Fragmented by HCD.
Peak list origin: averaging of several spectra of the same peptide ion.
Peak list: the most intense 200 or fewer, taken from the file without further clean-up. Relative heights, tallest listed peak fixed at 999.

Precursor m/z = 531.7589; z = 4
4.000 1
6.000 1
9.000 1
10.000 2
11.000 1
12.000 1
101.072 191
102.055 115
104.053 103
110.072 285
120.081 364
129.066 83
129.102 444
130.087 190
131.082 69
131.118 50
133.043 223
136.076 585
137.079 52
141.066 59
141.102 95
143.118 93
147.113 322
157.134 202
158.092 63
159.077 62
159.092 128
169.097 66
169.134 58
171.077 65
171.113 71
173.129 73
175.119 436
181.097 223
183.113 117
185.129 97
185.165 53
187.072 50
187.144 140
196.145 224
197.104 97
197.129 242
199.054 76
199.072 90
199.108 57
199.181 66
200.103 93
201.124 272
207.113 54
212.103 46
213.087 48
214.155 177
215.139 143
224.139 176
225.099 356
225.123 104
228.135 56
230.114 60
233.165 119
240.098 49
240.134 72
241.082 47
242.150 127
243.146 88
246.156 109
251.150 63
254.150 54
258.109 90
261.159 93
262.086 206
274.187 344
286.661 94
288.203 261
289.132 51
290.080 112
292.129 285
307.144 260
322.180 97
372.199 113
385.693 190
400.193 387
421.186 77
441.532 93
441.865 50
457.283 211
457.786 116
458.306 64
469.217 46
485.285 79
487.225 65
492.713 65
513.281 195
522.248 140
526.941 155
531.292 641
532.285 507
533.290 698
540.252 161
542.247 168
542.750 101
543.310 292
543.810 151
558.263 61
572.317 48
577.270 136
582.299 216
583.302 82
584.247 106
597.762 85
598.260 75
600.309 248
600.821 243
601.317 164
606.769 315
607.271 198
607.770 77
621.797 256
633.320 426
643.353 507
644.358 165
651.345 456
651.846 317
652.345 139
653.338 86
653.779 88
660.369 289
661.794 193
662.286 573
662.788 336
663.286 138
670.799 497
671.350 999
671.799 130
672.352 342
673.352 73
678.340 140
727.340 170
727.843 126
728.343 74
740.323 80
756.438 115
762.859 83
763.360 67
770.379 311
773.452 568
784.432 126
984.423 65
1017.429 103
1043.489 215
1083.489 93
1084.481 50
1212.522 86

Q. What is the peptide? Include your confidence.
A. GRGEISAIQEVERDYNC[Carbamidomethyl]K
Confidence: near certain

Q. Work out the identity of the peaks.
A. 101.072: Imm-Q; 102.055: Imm-E; 129.102: y1-H2O; 130.087: y1-NH3; 133.043: Imm-C(cam); 147.113: y1; 197.104: b2-NH3; 289.132: y2-H2O; 307.144: y2; 372.199: a4; 400.193: b4; 421.186: y3; 485.285: a5; 492.713: y7^2; 513.281: b5; 542.247: y8^2; 542.750: y8^2 isotope; 572.317: a6; 582.299: b6-H2O; 583.302: b6-H2O isotope; 584.247: y4; 597.762: y9-H2O^2; 598.260: y9-H2O^2 isotope; 600.309: b6; 601.317: b6 isotope; 606.769: y9^2; 607.271: y9^2 isotope; 607.770: y9^2 2nd isotope; 643.353: a7; 644.358: a7 isotope; 653.338: b7-H2O; 661.794: y10-H2O^2; 662.286: y10-NH3^2; 662.788: y10-NH3^2 isotope; 663.286: y10-NH3^2 2nd isotope; 670.799: y10^2; 671.350: b7; 672.352: b7 isotope; 673.352: b7 2nd isotope; 727.340: y11^2; 727.843: y11^2 isotope; 728.343: y11^2 2nd isotope; 756.438: a8; 762.859: y12^2; 763.360: y12^2 isotope; 784.432: b8; 984.423: y7; 1083.489: y8; 1084.481: y8 isotope; 1212.522: y9

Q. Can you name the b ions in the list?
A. b4, b5, b6, b7 and b8.

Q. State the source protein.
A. Orotate phosphoribosyltransferase (pyrE, P0A7E3), residues 160 to 177.